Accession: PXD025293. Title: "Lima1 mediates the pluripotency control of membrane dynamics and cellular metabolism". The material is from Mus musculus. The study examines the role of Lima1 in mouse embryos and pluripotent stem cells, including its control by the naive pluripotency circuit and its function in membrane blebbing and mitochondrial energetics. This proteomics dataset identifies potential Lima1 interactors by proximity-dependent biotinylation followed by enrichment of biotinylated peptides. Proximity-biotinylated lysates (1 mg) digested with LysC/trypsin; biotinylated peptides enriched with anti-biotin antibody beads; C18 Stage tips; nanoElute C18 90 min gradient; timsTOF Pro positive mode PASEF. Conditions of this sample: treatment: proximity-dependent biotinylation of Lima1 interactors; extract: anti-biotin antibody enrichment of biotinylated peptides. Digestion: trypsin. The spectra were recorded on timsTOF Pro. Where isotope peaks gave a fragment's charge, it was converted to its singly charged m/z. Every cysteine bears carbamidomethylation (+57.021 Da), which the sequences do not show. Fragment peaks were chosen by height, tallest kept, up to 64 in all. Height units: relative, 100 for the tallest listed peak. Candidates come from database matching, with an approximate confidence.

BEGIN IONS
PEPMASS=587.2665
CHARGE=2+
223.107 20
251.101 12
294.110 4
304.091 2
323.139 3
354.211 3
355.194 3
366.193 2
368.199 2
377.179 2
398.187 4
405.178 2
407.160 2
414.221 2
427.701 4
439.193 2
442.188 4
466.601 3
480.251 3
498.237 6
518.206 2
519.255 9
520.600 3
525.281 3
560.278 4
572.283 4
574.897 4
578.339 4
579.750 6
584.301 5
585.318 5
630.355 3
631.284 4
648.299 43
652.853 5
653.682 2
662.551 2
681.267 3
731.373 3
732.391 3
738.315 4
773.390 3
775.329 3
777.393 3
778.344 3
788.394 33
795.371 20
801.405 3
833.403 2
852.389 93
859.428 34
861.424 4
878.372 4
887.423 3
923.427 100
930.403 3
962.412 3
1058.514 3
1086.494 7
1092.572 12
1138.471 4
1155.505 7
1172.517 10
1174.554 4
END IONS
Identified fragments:
923.427	y8
852.389	y7
648.299	y5
859.428	y8-CH4SO
788.394	y7-CH4SO
223.107	a2
795.371	y6
251.101	b2
519.255	y4
1086.494	y9
584.301	y5-CH4SO
398.187	y6²⁺
355.194	y3-NH3
731.373	y6-CH4SO
354.211	y3-H2O
778.344	y6-NH3
405.178	int AGFE
439.193	int YAGF
Peptide: SYAGFEM(ox)QPK (firm)
Chemical formula: C52H76N12O17S
Precursor mass error: +1.1 ppm
Intensity explained: 70%
From protein: T-complex protein 1 subunit eta (Cct7, P80313)
Position in protein: 221-230
Protein's organism: Mus musculus
Termini: one end was not made by the enzyme